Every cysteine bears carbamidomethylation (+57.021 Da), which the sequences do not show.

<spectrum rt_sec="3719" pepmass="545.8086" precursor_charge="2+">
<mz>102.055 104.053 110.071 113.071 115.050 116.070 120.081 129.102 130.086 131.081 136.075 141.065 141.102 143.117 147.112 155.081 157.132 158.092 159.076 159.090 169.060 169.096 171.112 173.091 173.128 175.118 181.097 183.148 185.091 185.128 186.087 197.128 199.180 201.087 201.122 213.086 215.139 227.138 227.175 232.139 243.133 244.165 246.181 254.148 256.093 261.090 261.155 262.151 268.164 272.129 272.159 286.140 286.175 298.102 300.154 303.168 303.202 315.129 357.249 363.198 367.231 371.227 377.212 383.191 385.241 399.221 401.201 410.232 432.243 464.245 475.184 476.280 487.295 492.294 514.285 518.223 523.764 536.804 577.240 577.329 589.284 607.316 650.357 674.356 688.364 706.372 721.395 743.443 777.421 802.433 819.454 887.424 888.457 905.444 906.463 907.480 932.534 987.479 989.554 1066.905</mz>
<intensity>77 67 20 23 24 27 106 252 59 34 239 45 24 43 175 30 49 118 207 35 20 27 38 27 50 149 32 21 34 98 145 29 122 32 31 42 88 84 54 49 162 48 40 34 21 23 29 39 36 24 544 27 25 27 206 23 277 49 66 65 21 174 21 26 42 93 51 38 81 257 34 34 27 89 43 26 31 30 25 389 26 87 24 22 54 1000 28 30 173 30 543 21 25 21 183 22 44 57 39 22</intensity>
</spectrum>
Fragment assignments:
imm E: 102.055
a2+: 131.081
b2-H2O+: 141.065
int. GL-CO: 143.117
y1-NH3+: 158.092
b2+: 159.076
int. GL: 171.112
y1+: 175.118
int. IT-H2O: 197.128
int. LI-CO: 199.180
int. IT: 215.139
int. LI: 227.175
int. IE: 243.133
a3+: 244.165
b3-H2O+: 254.148
y2+: 262.151
b3+: 272.159
a4+: 357.249
y3+: 363.198
b4-H2O+: 367.231
b4+: 385.241
y7++: 410.232
y4+: 464.245
b5+: 514.285
p-H2O++: 536.804
y5+: 577.329
y6-H2O+: 688.364
y6+: 706.372
y7-NH3+: 802.433
y7+: 819.454
y8+: 932.534
y9+: 989.554
Likeliest peptide: TGLIEITTSR
Confidence: almost certain, 99%
Mods: none; Precursor mass error: -0.3 ppm; Explained intensity: 52%; Protein match: CYRIA/CYRIB Rac1 binding domain-containing protein (Mp_5g00460, A0AAF6BDG3); Protein positions: 1082-1091; Residues the ladder does not order: none

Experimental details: Sample species: Marchantia polymorpha. Digestion of the proteins employed trypsin. The fragmentation method was HCD, and the measurements were made on Q Exactive Plus.